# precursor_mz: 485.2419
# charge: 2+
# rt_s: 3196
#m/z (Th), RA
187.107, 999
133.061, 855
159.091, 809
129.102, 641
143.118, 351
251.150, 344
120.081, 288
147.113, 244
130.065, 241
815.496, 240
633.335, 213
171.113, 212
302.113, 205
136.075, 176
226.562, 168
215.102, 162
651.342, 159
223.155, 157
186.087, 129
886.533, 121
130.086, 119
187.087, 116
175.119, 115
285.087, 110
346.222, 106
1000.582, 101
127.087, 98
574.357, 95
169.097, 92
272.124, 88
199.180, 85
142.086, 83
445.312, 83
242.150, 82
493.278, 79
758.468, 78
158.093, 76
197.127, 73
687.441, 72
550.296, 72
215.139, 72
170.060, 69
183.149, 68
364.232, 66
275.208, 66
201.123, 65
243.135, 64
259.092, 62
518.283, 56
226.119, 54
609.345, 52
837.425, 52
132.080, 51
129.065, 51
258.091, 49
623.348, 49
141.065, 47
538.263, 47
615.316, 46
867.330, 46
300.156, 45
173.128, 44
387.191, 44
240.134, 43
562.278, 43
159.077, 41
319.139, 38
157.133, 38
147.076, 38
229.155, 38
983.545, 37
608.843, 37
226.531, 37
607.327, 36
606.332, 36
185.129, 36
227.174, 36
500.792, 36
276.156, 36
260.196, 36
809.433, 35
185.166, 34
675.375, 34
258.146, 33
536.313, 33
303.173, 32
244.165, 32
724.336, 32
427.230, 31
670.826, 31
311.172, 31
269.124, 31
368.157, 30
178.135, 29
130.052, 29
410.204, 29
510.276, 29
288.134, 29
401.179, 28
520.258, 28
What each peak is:
133.061 y1
159.091 imm(W)
251.150 b2
633.335 b6-H2O
302.113 y2-NH3
651.342 b6
223.155 a2
346.222 b3-H2O
493.278 b4
550.296 b5
364.232 b3
837.425 b7
623.348 a6
300.156 internal LEG
319.139 y2
809.433 a7
Match: HLLEGTWN
How sure: 0.99
Not ruled out: none in contention
Share of listed intensity explained: 30% | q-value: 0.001 | From protein: Oxidoreductase, aryl-alcohol dehydrogenase like protein (Ferpe_1012, H9UC78) | Position in protein: 97-104 | Taxon: Fervidobacterium pennivorans | Order not fixed by the main ion series: H1-L2

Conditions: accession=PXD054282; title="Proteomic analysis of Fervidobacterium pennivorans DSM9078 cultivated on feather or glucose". Species: Fervidobacterium pennivorans DSM 9078. Sample conditions: strain: DSM 9078; genome: CP003260. Protein digestion was performed with trypsin. Run on Orbitrap Exploris 480.